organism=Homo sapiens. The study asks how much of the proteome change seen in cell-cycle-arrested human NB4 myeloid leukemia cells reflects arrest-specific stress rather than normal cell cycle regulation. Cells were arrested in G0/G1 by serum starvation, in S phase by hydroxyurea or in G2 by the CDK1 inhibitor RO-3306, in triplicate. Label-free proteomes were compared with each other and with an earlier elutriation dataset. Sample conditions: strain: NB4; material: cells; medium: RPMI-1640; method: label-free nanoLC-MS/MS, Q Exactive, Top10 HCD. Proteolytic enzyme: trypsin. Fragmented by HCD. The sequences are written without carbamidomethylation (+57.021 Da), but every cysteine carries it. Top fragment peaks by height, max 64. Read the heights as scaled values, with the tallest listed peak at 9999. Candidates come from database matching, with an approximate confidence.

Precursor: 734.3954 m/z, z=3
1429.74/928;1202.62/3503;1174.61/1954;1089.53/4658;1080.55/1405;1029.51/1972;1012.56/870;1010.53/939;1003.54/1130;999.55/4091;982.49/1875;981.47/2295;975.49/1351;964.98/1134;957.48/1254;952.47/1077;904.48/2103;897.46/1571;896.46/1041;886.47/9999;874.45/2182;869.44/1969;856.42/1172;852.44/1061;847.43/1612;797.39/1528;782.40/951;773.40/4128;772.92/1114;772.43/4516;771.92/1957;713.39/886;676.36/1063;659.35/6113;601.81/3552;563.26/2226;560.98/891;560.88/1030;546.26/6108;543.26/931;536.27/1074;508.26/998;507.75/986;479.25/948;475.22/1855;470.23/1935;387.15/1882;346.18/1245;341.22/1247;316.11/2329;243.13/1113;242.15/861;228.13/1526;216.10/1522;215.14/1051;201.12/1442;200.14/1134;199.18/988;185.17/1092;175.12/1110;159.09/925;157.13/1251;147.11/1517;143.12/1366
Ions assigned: {"175.12": "y1 +R", "346.18": "y3 +NG", "475.22": "y4 +E", "546.26": "y5 +A", "659.35": "y6 +L", "772.43": "y7 +L", "886.47": "y8 +N", "999.55": "y9 +I", "563.26": "b4", "773.40": "b6 +PL", "874.45": "b7 +T", "975.49": "b8 +T", "1089.53": "b9 +N", "1202.62": "b10 +L", "601.81": "b10^2", "1429.74": "b12 +IN", "771.92": "b13^2 +L", "869.44": "y8-NH3", "856.42": "b7-H2O", "957.48": "b8-H2O", "479.25": "b8-H2O^2", "536.27": "b9-H2O^2", "200.14": "NL-CO internal", "215.14": "LT internal", "216.10": "TN internal", "228.13": "NL internal", "341.22": "NLI internal"}
Rank 1: (+43.01)-ERFSPLTTNLINLLAENGR
Assignment confidence: 0.99
Modified residues: carbamylation on the N-terminus
Molecular formula: C95H157N29O31
Monoisotopic mass: 2200.1600 Da
Matched intensity: 60%
Observed mass: 2200.164 Da